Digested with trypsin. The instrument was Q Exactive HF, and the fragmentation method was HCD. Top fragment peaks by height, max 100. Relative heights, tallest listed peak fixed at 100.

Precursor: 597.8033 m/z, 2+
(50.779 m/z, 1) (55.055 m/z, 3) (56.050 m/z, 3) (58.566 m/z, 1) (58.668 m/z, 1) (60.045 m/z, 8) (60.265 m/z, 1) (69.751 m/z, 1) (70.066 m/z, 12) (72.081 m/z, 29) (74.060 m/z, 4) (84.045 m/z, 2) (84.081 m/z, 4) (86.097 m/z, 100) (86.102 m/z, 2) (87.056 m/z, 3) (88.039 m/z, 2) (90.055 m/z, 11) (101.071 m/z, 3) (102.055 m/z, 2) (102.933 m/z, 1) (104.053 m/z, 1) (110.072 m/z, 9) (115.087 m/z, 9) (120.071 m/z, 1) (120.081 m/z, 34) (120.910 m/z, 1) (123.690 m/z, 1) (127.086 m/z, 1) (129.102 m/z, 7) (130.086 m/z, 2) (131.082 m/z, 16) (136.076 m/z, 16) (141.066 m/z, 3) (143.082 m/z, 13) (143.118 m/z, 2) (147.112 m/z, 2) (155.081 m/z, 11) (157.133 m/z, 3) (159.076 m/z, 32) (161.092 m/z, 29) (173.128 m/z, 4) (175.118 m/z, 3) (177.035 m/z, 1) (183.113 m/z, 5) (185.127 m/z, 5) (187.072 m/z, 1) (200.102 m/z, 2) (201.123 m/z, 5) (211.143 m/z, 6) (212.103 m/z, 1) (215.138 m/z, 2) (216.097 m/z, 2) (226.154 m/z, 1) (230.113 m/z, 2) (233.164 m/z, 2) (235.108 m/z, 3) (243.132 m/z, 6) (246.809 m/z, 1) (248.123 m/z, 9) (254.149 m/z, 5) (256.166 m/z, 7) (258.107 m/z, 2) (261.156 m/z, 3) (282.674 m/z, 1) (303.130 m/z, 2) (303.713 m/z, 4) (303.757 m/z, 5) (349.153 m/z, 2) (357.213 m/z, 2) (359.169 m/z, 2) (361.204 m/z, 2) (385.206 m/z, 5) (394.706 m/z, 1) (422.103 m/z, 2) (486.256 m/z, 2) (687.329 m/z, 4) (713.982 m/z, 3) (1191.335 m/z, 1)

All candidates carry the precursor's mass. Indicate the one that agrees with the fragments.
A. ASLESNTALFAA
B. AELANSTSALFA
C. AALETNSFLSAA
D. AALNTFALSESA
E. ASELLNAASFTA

AALETNSFLSAA, choice C.

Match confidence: confident
Assignments: 90.055: y(1), 161.092: y(2), 248.123: y(3), 361.204: y(4), 143.082: b(2), 256.166: b(3), 385.206: b(4), 486.256: b(5), 687.329: b(7), 230.113: y(3)-H2O, 115.087: a(2), 357.213: a(4), 131.082: internal SA-CO, 141.066: internal SA-H2O, 157.133: internal AL-CO, 159.076: internal SA, 173.128: internal LS-CO, 183.113: internal LS-H2O, 185.127: internal AL, 201.123: internal LS, 215.138: internal LE-CO, 216.097: internal TN, 235.108: internal SF, 243.132: internal LE, 303.130: internal TNS, 349.153: internal NSF, 60.045: S immonium, 74.060: T immonium, 84.045: E-H2O immonium, 86.097: L/I immonium, 87.056: N immonium, 102.055: E immonium, 120.081: F immonium